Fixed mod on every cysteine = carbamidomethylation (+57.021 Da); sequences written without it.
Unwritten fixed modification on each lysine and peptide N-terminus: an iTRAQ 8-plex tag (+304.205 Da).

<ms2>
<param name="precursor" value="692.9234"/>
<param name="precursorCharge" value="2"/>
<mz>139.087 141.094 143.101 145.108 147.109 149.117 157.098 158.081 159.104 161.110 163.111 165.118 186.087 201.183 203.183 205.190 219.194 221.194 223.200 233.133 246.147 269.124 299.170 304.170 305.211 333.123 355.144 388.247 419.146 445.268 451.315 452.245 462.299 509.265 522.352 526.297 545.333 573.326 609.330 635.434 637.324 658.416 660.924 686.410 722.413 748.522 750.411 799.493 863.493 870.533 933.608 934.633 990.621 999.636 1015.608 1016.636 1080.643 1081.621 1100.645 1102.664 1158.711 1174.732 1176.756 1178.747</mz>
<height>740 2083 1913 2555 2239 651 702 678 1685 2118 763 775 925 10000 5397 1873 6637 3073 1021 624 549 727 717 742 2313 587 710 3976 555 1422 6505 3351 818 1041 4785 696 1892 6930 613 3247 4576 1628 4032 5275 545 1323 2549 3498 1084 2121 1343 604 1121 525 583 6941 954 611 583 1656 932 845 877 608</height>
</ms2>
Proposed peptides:
1. M[Oxidation]GQILAK (confident)
PTMs: oxidation on M1 | Calculated monoisotopic mass: 1383.8369 Da | Precursor error: -3.4 ppm | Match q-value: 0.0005 | Precursor neutral mass: 1383.832 Da
Identified fragments:
m/z 573.326: b3-CH4SO+
m/z 451.315: y1+
m/z 686.410: b4-CH4SO+
m/z 522.352: y2+
m/z 637.324: b3+
m/z 660.924: parent-CH4SO++
m/z 799.493: b5-CH4SO+
m/z 452.245: b1+
m/z 635.434: y3+
m/z 750.411: b4+
m/z 305.211: tag ion
m/z 870.533: b6-CH4SO+
m/z 445.268: b2-CH4SO+
m/z 933.608: y6+
m/z 748.522: y4+
m/z 863.493: b5+
m/z 509.265: b2+
m/z 299.170: internal-GQI
m/z 609.330: a3+
m/z 722.413: a4+

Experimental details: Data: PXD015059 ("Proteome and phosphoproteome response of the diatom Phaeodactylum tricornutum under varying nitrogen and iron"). Biological source: Phaeodactylum tricornutum. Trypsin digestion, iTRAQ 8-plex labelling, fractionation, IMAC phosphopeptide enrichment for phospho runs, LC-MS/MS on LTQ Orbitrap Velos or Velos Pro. Sample conditions: material: cells. The protein sample was treated with trypsin for digestion. Run on LTQ Orbitrap Velos.